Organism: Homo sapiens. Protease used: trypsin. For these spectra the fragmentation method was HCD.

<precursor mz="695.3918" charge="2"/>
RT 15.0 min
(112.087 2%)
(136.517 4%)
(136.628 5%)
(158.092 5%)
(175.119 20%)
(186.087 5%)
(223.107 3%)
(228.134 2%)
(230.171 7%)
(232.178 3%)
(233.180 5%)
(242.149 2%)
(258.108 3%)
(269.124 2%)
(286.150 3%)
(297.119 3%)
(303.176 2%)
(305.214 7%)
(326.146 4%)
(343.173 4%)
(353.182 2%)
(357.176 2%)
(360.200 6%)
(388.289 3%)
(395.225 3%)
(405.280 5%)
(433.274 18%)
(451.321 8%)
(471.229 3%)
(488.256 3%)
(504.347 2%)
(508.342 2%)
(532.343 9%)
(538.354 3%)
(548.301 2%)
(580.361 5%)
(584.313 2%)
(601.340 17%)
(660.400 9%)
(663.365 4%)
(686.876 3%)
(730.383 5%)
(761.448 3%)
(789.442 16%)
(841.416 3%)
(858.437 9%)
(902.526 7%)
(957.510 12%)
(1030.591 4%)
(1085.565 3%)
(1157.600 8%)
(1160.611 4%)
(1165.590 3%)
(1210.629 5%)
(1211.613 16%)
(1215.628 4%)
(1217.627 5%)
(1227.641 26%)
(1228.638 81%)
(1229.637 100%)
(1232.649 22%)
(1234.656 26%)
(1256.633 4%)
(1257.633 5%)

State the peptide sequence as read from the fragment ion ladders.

The precursor sits at m/z 695.3918 with charge 2+, so the neutral mass is 1388.769 Da.

y series from the C-terminal end, starting value H2O + H+ (19.018):
y1 175.119: +156.101 = R
y2 303.176: +128.057 = Q
y3 360.200: +57.024 = G
y4 488.256: +128.056 = Q
y5 601.340: +113.084 = L/I
y6 730.383: +129.043 = E
y7 858.437: +128.054 = Q
y8 957.510: +99.073 = V
MH+ minus the last y ion: 432.27 = Q with the terminal +304.21

b-ion ladder, read starting at the N-terminus, from a single proton (1.007):
b1 433.274: +432.267 = Q with the terminal +304.21
b2 532.343: +99.069 = V
b3 660.400: +128.057 = Q
b4 789.442: +129.042 = E
b5 902.526: +113.084 = L/I
b6 1030.591: +128.065 = Q
Difference between MH+ less water and the last b ion: 341.17 = a gap (residues unknown)

The peptide that matches is [TMTpro]-QVQELQGQR, with a calculated mass of 1388.770 Da. These steps cannot tell L from I.

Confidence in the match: very strong
Assigned peaks: imm R-NH3 = 112.087; y1-NH3 = 158.092; y1 = 175.119; y2-NH3 = 286.150; y2 = 303.176; tag ion = 305.214; y3-NH3 = 343.173; int VQE = 357.176; y3 = 360.200; a1 = 405.280; b1 = 433.274; y4-NH3 = 471.229; y4 = 488.256; a2 = 504.347; b2 = 532.343; y5-NH3 = 584.313; y5 = 601.340; b3 = 660.400; parent-NH3++ = 686.876; y6 = 730.383; a4 = 761.448; b4 = 789.442; y7-NH3 = 841.416; y7 = 858.437; b5 = 902.526; y8 = 957.510; b6 = 1030.591